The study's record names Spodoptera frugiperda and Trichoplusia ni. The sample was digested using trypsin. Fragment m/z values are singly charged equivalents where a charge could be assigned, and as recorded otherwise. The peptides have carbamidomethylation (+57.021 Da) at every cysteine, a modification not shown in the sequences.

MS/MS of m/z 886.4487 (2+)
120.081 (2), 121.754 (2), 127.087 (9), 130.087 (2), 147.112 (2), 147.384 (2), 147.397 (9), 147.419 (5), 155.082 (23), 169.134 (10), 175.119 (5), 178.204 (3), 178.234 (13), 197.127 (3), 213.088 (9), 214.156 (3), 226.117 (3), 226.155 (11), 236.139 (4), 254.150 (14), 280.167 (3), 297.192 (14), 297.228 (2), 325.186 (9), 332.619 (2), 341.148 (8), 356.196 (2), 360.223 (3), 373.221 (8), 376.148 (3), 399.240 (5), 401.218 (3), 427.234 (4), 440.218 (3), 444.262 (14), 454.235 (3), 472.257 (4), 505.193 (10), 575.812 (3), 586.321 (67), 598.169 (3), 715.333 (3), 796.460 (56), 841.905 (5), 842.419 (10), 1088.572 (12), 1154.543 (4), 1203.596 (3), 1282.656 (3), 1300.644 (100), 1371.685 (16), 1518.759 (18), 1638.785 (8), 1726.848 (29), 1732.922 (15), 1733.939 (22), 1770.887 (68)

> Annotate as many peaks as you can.
  147.112 y1 +K
  360.223 y3 +NV
  586.321 y5 +PE
  796.460 y7 +PL
  1088.572 y9 +YE
  1203.596 y10 +D
  1300.644 y11 +P
  1371.685 y12 +A
  1518.759 y13 +F
  155.082 b2 +GP
  254.150 b3 +V
  401.218 b4 +F
  472.257 b5 +A
  130.087 y1-17
  236.139 b3-18
  127.087 a2
  226.155 a3
  444.262 a5
  169.134 int. PV-28
  197.127 int. PV
  213.088 int. PD
  341.148 int. PEN
  440.218 int. PENV
  505.193 int. PDYE
  715.333 int. PDYEPL
  120.081 imm F

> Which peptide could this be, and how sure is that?
GPVFAPDYEPLPENVK
Confidence in the match: 99%